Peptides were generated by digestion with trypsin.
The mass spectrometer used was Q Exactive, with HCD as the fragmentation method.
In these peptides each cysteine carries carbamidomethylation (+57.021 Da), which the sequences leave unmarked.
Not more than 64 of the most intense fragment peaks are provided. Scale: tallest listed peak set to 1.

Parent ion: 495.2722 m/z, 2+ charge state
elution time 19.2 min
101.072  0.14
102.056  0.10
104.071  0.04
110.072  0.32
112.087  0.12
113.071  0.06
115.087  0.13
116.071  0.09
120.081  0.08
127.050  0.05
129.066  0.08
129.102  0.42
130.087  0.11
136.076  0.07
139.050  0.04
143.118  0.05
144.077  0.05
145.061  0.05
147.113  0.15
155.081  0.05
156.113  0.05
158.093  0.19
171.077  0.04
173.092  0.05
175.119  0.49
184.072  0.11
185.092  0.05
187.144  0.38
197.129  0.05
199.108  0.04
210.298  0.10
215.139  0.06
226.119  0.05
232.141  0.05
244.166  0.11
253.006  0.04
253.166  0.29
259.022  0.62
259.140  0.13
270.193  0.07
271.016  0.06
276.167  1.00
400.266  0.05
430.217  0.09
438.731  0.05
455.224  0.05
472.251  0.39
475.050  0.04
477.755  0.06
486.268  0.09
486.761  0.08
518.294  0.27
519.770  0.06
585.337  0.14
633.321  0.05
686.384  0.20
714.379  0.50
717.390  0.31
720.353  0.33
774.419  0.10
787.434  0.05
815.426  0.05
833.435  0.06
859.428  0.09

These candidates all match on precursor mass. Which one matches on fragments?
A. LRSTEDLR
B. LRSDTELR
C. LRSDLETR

C (LRSDLETR). Series b and y, matched ions: 6 for A, 8 for B and 11 for C.

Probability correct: 99%
Interpreted peaks: 102.056 is immonium E, 112.087 is immonium R-NH3, 158.093 is y1-NH3, 175.119 is y1, 253.166 is b2-NH3, 259.140 is y2-NH3, 270.193 is b2, 276.167 is y2, 430.217 is y7-NH3²⁺, 438.731 is y7²⁺, 455.224 is b4-NH3, 472.251 is b4, 486.268 is precursor-H2O²⁺, 486.761 is precursor-NH3²⁺, 518.294 is y4, 585.337 is b5, 633.321 is y5, 686.384 is a6, 714.379 is b6, 720.353 is y6, 787.434 is a7, 815.426 is b7, 859.428 is y7-NH3